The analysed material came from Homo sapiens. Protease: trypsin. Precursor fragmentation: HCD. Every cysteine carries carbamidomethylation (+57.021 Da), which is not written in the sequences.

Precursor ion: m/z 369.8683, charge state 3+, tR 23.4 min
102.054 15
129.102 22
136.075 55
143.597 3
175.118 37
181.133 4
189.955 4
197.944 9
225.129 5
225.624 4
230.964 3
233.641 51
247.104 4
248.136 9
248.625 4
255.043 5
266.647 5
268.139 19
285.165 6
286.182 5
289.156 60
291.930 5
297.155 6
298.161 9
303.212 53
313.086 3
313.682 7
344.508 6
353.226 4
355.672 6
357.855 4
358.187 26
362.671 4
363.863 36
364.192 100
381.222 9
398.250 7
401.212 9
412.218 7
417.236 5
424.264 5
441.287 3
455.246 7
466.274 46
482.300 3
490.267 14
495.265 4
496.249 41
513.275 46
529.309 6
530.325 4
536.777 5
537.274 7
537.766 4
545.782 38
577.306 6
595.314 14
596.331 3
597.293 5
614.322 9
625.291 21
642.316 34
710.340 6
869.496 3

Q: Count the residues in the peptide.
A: Number of residues: 8.

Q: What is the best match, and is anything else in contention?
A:
- QRLDEYKR - 99%

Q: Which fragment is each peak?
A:
* 102.05 = Imm-E
* 136.08 = Imm-Y
* 143.60 = y2-NH3 2+
* 175.12 = y1
* 225.13 = y3-NH3 2+
* 233.64 = y3 2+
* 248.14 = b4-H2O 2+
* 248.63 = b4-NH3 2+
* 268.14 = b2-NH3
* 285.17 = b2
* 286.18 = y2-NH3
* 289.16 = y4-H2O 2+
* 298.16 = y4 2+
* 303.21 = y2
* 355.67 = y5 2+
* 363.86 = p-H2O 3+
* 364.19 = p-NH3 3+
* 381.22 = b3-NH3
* 398.25 = b3
* 412.22 = y6 2+
* 466.27 = y3
* 490.27 = y7 2+
* 495.27 = b4-H2O
* 496.25 = b4-NH3
* 513.28 = b4
* 577.31 = y4-H2O
* 595.31 = y4
* 614.32 = a5
* 625.29 = b5-NH3
* 642.32 = b5
* 710.34 = y5